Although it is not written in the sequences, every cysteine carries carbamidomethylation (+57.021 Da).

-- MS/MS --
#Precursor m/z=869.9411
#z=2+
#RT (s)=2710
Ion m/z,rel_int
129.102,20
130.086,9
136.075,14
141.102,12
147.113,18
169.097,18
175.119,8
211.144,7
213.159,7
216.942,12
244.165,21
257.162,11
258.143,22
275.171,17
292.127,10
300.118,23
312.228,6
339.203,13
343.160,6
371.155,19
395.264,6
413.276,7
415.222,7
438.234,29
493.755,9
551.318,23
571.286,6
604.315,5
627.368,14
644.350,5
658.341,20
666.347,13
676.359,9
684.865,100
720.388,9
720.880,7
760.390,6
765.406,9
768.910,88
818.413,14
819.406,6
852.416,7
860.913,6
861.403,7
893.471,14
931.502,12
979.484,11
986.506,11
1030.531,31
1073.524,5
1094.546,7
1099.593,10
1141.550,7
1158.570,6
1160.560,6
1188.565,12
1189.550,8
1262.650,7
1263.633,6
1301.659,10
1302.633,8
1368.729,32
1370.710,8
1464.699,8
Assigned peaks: y(1)+ +K at 147.113, y(2)+ +Q at 275.171, y(3)+ +Y at 438.234, y(4)+ +I at 551.318, y(5)+ +D at 666.347, y(6)+ +V at 765.406, y(7)+ +Q at 893.471, y(8)+ +H at 1030.531, y(11)+ +PLQ at 1368.729, y(11)++ at 684.865, y(12)++ +A at 720.388, y(13)++ +P at 768.910, b(3)+ +SDP at 300.118, b(4)+ +A at 371.155, b(11)+ at 1188.565, b(13)+ +IY at 1464.699, y(1)-H2O+ at 129.102, y(1)-NH3+ at 130.086, y(2)-H2O+ at 257.162, y(2)-NH3+ at 258.143, y(9)-NH3++ at 571.286, y(11)-NH3++ at 676.359, y(13)-NH3++ at 760.390, a(4)+ at 343.160, a(11)+ at 1160.560, internal PA-CO at 141.102, internal PA at 169.097, internal PL at 211.144, internal YQ at 292.127, internal PLQ at 339.203, internal PLQHQ at 604.315, internal PAPLQH at 644.350, imm Y at 136.075
Best match: SDPAPLQHQVDIYQK (99%)
Mods: none
Elemental formula: C77H119N21O25
Precursor error: -0.5 ppm
Matched intensity: 69%
Cleavages seen: 11 of 14
Cleavage: one end was not made by the enzyme

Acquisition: Sample species: Mus musculus. Experimental condition: strain: C57BL/6; material: jejunum enterocytes. Digestion enzyme: trypsin. The peptide ions were fragmented by HCD.